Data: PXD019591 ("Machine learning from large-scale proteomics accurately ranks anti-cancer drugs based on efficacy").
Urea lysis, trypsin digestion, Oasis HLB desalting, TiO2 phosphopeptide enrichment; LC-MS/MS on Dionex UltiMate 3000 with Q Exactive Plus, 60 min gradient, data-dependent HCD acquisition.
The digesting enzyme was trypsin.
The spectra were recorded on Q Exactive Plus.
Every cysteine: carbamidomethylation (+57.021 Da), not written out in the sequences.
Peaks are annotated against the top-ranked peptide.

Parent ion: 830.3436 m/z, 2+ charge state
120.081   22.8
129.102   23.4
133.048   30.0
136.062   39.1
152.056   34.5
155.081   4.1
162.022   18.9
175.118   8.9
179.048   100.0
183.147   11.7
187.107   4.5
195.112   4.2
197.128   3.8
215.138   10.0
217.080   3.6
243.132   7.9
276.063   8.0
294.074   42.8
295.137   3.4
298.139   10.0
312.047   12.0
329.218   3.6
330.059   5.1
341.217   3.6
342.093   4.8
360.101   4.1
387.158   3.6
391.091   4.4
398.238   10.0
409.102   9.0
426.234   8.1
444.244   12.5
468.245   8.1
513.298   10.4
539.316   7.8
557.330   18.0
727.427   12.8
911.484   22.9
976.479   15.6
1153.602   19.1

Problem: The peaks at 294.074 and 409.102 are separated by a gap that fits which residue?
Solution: Taking the difference yields 115.028, in agreement with aspartate (D), residue mass 115.027.

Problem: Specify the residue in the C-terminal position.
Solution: Cysteine, symbol C.

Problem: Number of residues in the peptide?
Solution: Its length is 14 residues.

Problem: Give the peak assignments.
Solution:
- y1+, 179.048
- y2+, 294.074
- y3+, 409.102
- b3+, 329.218
- b4+, 444.244
- b5+, 557.330
- b7+, 727.427
- y2-H2O+, 276.063
- y3-H2O+, 391.091
- b4-H2O+, 426.234
- b5-H2O+, 539.316
- b9-H3PO4+, 911.484
- b11-H3PO4+, 1153.602
- internal LE-CO, 215.138
- internal LE, 243.132
- internal EDD-H2O, 342.093
- internal EDD, 360.101

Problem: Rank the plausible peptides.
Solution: KTVDLGIS(+79.97)DLEDDC, 99%

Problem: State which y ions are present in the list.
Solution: y1, y2 and y3.

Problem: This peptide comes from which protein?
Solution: ATP-dependent RNA helicase DDX55 (DDX55, Q8NHQ9), residues 587 to 600.

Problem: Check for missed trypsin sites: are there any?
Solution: The count is 1, after K1.